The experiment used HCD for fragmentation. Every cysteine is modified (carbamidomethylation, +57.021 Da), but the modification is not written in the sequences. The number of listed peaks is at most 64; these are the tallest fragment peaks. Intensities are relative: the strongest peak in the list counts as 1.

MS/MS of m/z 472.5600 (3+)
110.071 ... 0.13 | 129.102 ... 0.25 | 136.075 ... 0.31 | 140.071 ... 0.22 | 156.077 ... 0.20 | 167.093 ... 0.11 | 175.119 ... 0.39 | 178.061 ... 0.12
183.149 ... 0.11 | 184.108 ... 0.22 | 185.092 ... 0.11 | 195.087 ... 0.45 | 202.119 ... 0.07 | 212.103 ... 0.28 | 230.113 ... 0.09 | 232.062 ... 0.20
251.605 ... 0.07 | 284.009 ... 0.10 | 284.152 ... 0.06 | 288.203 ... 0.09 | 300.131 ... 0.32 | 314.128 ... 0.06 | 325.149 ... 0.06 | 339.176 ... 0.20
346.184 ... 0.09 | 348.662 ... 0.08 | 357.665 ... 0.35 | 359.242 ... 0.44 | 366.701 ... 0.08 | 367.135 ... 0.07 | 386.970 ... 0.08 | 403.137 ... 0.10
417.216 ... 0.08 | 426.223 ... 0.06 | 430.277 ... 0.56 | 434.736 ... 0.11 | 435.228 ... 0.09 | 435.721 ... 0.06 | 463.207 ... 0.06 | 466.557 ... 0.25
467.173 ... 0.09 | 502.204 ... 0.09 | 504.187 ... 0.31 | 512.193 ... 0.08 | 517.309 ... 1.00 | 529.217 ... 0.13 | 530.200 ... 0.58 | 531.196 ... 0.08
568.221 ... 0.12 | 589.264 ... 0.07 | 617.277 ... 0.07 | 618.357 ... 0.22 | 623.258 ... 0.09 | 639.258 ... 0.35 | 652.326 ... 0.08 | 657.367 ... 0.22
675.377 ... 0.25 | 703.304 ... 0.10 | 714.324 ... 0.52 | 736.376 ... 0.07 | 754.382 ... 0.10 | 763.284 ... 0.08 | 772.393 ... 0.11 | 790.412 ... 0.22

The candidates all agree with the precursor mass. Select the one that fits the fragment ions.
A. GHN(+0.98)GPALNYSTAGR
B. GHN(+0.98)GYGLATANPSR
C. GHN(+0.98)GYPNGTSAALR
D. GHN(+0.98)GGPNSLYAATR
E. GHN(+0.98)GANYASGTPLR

Candidate C: GHN(+0.98)GYPNGTSAALR.

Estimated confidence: fairly confident, 90%
Alternatives: GHNGYPN(+0.98)GTSAALR (doubtful, 5%)
Explained peaks, assuming the first:
  175.119 y1
  288.203 y2
  359.242 y3
  430.277 y4
  517.309 y5
  618.357 y6
  675.377 y7
  195.087 b2
  367.135 b4
  530.200 b5
  314.128 b6(2+)
  529.217 b11(2+)
  657.367 y7-H2O
  772.393 y8-NH3
  434.736 y9-H2O(2+)
  435.228 y9-NH3(2+)
  512.193 b5-H2O
  167.093 a2
  502.204 a5
  466.557 prec-H2O(3+)
  184.108 PN-CO internal
  212.103 PN internal
  230.113 SAA internal
  110.071 immonium H
  136.075 immonium Y